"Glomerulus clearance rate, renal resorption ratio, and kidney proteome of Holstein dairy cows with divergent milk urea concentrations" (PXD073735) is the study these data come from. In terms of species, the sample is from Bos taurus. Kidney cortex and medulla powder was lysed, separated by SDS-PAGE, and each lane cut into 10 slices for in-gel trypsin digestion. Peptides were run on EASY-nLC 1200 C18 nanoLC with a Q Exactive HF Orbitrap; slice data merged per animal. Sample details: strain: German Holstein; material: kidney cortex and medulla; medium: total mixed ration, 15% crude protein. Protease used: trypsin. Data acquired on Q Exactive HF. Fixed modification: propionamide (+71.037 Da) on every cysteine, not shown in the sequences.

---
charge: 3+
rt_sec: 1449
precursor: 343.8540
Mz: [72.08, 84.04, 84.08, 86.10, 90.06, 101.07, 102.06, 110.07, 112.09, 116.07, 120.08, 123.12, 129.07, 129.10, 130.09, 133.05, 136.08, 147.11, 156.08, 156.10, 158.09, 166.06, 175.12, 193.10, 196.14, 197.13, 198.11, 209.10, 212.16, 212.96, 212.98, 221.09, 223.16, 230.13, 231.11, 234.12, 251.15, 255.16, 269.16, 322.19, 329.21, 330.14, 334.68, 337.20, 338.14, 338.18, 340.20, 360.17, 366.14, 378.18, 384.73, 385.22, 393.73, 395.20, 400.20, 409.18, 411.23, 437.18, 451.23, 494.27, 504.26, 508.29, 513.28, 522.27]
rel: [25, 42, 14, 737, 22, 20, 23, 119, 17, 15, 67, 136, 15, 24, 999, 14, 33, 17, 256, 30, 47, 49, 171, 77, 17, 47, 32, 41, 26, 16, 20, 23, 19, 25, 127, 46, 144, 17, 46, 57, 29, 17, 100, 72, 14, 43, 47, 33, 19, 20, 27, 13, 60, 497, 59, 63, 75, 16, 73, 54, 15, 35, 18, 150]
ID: IHAEALGYR - high, 99%
Modified residues: none
Chemical formula: C46H72N14O13
Calculated monoisotopic mass: 1028.5403 Da
Mass error: -0.2 ppm
Explained intensity: 49%
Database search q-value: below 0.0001
Stretches of unproven order: I1-H2
Peak labels: {"Imm-E-18": 84.04, "Imm-L/I": 86.10, "Imm-E": 102.06, "Imm-H": 110.07, "Imm-R-17": 112.09, "Imm-Y": 136.08, "y1-17": 158.09, "y1": 175.12, "int(GY-28)": 193.10, "y3(2+)": 198.11, "int(HA)": 209.10, "int(GY)": 221.09, "a2": 223.16, "b2": 251.15, "b3": 322.19, "int(HAE)": 338.14, "y2": 338.18, "y3-17": 378.18, "y3": 395.20, "int(HAEA)": 409.18, "b4": 451.23, "a5": 494.27, "b5-18": 504.26, "y4": 508.29, "b5": 522.27}